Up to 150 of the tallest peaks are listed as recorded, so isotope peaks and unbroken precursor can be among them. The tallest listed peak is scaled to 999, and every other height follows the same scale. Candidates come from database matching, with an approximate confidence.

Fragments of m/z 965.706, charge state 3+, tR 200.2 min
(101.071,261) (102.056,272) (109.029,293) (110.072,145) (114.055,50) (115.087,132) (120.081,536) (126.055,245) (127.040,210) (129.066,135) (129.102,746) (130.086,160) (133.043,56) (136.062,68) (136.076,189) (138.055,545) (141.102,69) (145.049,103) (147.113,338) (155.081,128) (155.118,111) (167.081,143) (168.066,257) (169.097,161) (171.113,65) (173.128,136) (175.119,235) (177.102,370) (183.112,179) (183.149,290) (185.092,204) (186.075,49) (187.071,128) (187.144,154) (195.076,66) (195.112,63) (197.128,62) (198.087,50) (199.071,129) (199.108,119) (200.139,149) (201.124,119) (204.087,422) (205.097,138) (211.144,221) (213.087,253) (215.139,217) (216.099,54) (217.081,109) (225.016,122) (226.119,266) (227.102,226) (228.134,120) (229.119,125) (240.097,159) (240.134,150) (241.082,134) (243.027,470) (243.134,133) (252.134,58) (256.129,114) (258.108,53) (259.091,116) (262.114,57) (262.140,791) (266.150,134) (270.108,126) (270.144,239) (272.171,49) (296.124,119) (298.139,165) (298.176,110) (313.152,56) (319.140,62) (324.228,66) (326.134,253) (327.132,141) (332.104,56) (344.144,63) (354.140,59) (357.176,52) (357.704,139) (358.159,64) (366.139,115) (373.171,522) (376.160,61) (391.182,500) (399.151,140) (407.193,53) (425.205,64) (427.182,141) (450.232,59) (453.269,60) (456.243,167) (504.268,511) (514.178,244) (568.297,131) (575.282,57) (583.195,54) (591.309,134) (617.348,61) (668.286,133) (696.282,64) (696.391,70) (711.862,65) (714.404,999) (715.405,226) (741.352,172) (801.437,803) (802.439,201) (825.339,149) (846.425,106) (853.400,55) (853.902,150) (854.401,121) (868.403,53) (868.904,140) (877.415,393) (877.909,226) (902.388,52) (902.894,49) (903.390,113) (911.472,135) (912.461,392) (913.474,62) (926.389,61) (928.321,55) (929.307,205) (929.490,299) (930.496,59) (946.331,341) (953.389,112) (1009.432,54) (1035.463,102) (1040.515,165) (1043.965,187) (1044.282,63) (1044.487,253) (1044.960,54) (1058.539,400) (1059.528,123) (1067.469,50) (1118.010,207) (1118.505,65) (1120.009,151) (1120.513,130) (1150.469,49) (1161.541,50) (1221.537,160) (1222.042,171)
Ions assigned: 147.113 is y1, 262.140 is y2, 391.182 is y3, 504.268 is y4, 617.348 is y5, 714.404 is y6, 357.704 is y6++, 801.437 is y7, 929.490 is y8, 1058.539 is y9, 205.097 is b2, 319.140 is b3, 376.160 is b4, 129.102 is y1-H2O, 130.086 is y1-NH3, 373.171 is y3-H2O, 696.391 is y6-H2O, 912.461 is y8-NH3, 456.243 is y8-H2O++, 877.415 is y16-H3PO4++, 946.331 is b9-H3PO4, 177.102 is a2, 270.108 is internal PDG, 298.176 is internal SPL, 313.152 is internal QSP, 324.228 is internal PLL, 332.104 is internal NGC[Carbamidomethyl], 358.159 is internal LED, 399.151 is internal EPDG, 453.269 is internal PLLE, 514.178 is internal PDGED, 568.297 is internal PLLED, 101.071 is Imm-Q, 102.056 is Imm-E, 120.081 is Imm-F, 133.043 is Imm-C(cam), 715.405 is y6 iso1, 802.439 is y7 iso1, 877.909 is y16-H3PO4++ iso1, 930.496 is y8 iso1
Putative peptide: GFNGC[Carbamidomethyl]DS[Phospho]PEPDGEDS[Phospho]LEQSPLLEDK
Probability correct: 90%
Mods: carbamidomethylation on C5, phosphorylation on S7 and phosphorylation on S15
Monoisotopic mass: 2894.0879 Da
Matched intensity: 43%
Cleavages seen: 12 of 24
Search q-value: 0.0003
Source protein: Myocyte-specific enhancer factor 2D (MEF2D, Q14814)
Residues: 92-116

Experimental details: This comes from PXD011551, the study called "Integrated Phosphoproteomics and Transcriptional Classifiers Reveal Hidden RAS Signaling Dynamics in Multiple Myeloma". The origin of the sample is Homo sapiens. Sample conditions: health: multiple myeloma; strain: AMO-1; extract: phosphopeptide enrichment (Fe3+-IMAC). Digest: trypsin. The mass spectrometer used was Q Exactive Plus, with HCD as the fragmentation method.